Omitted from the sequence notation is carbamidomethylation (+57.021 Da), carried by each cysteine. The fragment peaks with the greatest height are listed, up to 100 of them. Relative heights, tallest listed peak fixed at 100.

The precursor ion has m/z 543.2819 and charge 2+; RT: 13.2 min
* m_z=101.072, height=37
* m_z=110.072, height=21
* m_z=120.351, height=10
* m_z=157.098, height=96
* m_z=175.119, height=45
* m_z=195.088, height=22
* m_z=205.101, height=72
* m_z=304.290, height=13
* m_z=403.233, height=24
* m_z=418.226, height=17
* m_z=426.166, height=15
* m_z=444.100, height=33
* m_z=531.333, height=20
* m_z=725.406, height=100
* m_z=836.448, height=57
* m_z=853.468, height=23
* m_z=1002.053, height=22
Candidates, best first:
  TMQGHKVER	confident
Theoretical neutral mass: 1084.5448 Da
Mass error: +4.1 ppm
Intensity explained: 70%
Bonds covered: 5 of 8
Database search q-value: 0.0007
Order not shown by the fragments: T1-M2, G4-H5, V7-E8
Fragment ions: 725.406 -> y6+; 205.101 -> a2+; 836.448 -> y7-NH3+; 175.119 -> y1+; 101.072 -> imm. Q; 403.233 -> y3+; 853.468 -> y7+; 195.088 -> internal GH; 110.072 -> imm. H; 531.333 -> y4+; 418.226 -> y7-H2O++

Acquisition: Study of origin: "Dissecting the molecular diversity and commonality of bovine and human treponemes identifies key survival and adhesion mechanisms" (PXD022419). The sample: material: cell pellet. Proteolytic enzyme: trypsin. The instrument was Q Exactive.